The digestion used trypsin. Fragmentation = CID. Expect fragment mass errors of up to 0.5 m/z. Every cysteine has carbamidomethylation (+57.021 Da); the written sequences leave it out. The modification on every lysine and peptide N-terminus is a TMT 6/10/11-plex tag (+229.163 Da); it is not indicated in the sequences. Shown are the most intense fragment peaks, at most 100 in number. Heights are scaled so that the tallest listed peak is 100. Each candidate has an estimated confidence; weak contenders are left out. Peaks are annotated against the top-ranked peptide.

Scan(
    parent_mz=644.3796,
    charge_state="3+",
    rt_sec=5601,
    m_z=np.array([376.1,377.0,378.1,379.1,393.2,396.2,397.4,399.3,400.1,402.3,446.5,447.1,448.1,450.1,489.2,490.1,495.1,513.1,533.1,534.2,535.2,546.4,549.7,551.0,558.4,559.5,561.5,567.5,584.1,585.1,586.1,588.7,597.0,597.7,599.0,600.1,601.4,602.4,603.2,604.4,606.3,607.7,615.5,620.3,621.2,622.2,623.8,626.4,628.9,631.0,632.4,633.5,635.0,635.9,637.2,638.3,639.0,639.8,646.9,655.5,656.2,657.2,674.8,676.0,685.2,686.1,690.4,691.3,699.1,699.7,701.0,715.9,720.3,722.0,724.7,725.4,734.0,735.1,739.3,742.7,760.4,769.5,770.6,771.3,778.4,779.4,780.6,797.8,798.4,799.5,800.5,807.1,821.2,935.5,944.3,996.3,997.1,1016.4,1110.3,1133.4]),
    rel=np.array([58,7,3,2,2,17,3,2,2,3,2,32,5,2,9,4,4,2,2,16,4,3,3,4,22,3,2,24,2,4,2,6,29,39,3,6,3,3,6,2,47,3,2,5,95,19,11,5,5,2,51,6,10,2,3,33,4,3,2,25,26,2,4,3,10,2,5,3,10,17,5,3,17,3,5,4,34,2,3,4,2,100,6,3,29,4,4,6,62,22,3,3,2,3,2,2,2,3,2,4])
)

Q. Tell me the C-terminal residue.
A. K = lysine.

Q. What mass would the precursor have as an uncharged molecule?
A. Computed: 1930.117 Da. Method: (m/z − 1.00728) × 3.

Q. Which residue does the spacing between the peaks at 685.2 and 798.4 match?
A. Taking the difference yields 113.2, in agreement with leucine or isoleucine (L/I), residue mass 113.1.

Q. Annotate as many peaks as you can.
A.
y1 376.1
y2 447.1
y3 534.2
y4 621.2
y5 720.3
y9 1133.4
y9(2+) 567.5
y10(2+) 623.8
b3 489.2
b5 685.2
b6 798.4
b8 996.3
b10(2+) 606.3
b11(2+) 656.2
b12(2+) 699.7
b14(2+) 778.4
y4-H2O 603.2
y9-H2O(2+) 558.4
b13-H2O(2+) 734.0
b14-H2O(2+) 769.5
parent-H2O(3+) 638.3
y1 M+1 377.0
y3 M+1 535.2
y4 M+1 622.2
b5 M+1 686.1
b6 M+1 799.5

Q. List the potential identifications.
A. STAPVLPTNTVSSAK
Estimated confidence: almost certain

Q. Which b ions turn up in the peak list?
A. b3, b5, b6, b8, b10, b11, b12 and b14.

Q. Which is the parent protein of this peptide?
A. Myocardin-related transcription factor B (Mrtfb, P59759, Mus musculus), residues 245 to 259.